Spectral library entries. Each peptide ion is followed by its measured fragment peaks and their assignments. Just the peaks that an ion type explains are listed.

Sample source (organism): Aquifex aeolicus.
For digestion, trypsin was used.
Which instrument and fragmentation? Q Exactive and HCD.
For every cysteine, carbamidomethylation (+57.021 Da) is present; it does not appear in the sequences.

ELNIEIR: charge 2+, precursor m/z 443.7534
158.092, 6 y1-NH3+
175.119, 33 y1+
200.139, 18 internal LN-CO
215.139, 71 a2+
225.123, 31 b2-H2O+
228.134, 10 internal LN
243.134, 13 b2+
271.178, 6 y2-NH3+
288.203, 70 y2+
339.166, 43 b3-H2O+
357.177, 8 b3+
399.235, 15 y3-H2O+
417.245, 88 y3+
452.250, 4 b4-H2O+
530.330, 43 y4+
627.345, 24 y5-NH3+
644.372, 100 y5+
757.456, 6 y6+
Reliability: 99%

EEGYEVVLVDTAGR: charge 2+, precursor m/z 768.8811
175.119, 10 y1+
193.096, 19 internal GY-CO
221.093, 11 internal GY
231.097, 11 a2+
241.080, 17 b2-H2O+
259.092, 14 b2+
293.114, 13 internal YE
298.103, 13 b3-H2O+
316.113, 17 b3+
350.135, 18 internal EGY
404.225, 28 y4+
461.164, 26 b4-H2O+
519.252, 37 y5+
590.211, 24 b5-H2O+
618.318, 40 y6+
689.275, 8 b6-H2O+
731.404, 83 y7+
830.472, 100 y8+
929.537, 62 y9+
1058.583, 61 y10+
1278.669, 25 y12+
Reliability: 99%